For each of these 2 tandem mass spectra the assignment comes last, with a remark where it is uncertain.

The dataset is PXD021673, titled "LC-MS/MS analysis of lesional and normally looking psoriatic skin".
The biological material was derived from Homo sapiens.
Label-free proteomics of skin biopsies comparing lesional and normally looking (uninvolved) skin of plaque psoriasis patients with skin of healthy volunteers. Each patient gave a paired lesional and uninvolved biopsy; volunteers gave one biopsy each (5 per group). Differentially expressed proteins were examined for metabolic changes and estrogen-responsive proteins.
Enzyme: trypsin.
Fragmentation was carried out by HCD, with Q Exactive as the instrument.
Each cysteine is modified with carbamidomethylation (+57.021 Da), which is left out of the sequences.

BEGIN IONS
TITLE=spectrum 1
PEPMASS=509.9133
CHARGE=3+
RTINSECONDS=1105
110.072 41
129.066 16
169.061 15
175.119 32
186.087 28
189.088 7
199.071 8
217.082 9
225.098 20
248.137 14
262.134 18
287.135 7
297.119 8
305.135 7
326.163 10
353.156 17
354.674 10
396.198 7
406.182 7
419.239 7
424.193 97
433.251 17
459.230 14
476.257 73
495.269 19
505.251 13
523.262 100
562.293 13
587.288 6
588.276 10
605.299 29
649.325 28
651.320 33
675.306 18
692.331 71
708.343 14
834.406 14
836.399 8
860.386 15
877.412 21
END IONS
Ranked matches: {"HSQAVQGQSEGSR(cit)R": "likely", "HSQAVQGQSEGSRR(cit)": "long shot"}
From protein: Filaggrin (FLG, P20930); Neutral mass: 1526.718 Da
Peak identities (best match): 110.072 -> immonium H | 175.119 -> y1 | 186.087 -> QG internal | 189.088 -> SE-CO internal | 199.071 -> SE-H2O internal | 217.082 -> SE internal | 225.098 -> b2 | 262.134 -> b5++ | 287.135 -> SQA internal | 326.163 -> b6++ | 353.156 -> b3 | 354.674 -> b7++ | 396.198 -> a4 | 406.182 -> b4-H2O | 419.239 -> y3 | 424.193 -> b4 | 459.230 -> y4-NH3 | 476.257 -> y4 | 495.269 -> a5 | 505.251 -> b5-H2O | 523.262 -> b5 | 587.288 -> y5-H2O | 588.276 -> y5-NH3 | 605.299 -> y5 | 651.320 -> b6 | 675.306 -> y6-NH3 | 692.331 -> y6 | 708.343 -> b7 | 836.399 -> b8 | 860.386 -> y8-NH3 | 877.412 -> y8

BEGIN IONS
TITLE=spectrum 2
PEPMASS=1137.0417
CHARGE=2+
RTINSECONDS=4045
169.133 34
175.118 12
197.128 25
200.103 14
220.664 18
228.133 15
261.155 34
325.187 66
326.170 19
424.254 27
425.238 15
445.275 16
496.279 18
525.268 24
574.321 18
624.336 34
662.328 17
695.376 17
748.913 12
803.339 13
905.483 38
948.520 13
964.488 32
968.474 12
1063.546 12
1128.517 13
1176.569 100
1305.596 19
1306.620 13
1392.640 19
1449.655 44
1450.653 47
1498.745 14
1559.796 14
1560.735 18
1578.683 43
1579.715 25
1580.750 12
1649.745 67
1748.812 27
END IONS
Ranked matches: {"AQPVQ(deam)VAEGSEPDGFWEALGGK": "likely", "AQ(deam)PVQVAEGSEPDGFWEALGGK": "long shot"}
From protein: Gelsolin (GSN, P06396); Neutral mass: 2272.069 Da
Peak identities (best match): 169.133 -> PV-CO internal | 197.128 -> PV internal | 200.103 -> b2 | 228.133 -> LGG internal | 261.155 -> y3 | 325.187 -> QPV internal | 326.170 -> PVQ(deam) internal | 425.238 -> PVQ(deam)V internal | 445.275 -> y5 | 496.279 -> PVQ(deam)VA internal | 525.268 -> b5 | 574.321 -> y6 | 624.336 -> b6 | 695.376 -> b7 | 964.488 -> y9 | 968.474 -> b10 | 1128.517 -> parent-NH3++ | 1176.569 -> y11 | 1305.596 -> y12 | 1392.640 -> y13 | 1449.655 -> y14 | 1450.653 -> y14 isotope | 1578.683 -> y15 | 1649.745 -> y16 | 1748.812 -> y17